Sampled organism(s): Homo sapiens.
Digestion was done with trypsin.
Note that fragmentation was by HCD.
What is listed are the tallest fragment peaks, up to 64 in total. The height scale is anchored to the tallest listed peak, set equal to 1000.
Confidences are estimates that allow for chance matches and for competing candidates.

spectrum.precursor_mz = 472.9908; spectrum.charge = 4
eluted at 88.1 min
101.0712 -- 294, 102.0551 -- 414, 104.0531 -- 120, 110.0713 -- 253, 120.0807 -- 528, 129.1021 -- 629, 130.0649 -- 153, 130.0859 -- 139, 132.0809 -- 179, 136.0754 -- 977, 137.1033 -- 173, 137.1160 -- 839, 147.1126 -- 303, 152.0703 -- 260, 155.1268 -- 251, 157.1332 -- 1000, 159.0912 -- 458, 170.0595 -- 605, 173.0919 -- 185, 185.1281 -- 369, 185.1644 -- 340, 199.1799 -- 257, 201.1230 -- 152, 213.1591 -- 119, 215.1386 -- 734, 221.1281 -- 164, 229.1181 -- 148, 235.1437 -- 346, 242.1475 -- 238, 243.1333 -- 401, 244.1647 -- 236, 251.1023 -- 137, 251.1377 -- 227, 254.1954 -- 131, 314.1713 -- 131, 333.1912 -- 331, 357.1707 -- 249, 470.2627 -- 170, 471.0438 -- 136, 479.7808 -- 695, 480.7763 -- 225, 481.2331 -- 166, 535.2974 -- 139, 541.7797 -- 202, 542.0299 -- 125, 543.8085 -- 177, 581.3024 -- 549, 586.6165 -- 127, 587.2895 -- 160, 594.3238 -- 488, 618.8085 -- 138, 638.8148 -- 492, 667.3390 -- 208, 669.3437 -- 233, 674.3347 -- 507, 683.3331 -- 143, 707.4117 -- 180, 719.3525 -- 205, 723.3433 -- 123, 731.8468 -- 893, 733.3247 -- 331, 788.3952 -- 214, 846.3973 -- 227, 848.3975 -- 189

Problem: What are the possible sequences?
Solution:
- LEALDAN[Deamidated]SRKQEAEWK (confidence 95%)

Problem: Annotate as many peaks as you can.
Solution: 731.8468: y12 2+ | 215.1386: a2 | 129.1021: y1-H2O | 581.3024: y9 2+ | 674.3347: y11 2+ | 638.8148: y10 2+ | 159.0912: W immonium | 102.0551: E immonium | 243.1333: b2 | 333.1912: y2 | 147.1126: y1 | 101.0712: Q immonium | 788.3952: y13 2+ | 541.7797: b10-NH3 2+ | 130.0859: y1-NH3 | 314.1713: b3

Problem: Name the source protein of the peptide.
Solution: Clathrin light chain A (CLTA, P09496), residues 121 to 136.

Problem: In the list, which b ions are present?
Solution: b2 and b3.

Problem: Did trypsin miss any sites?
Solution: Number missed: 2, directly after R9 and K10.

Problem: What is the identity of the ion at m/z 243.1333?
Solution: At m/z 243.1333: b2, corresponding to the first 2 residues (LE), charge 1+.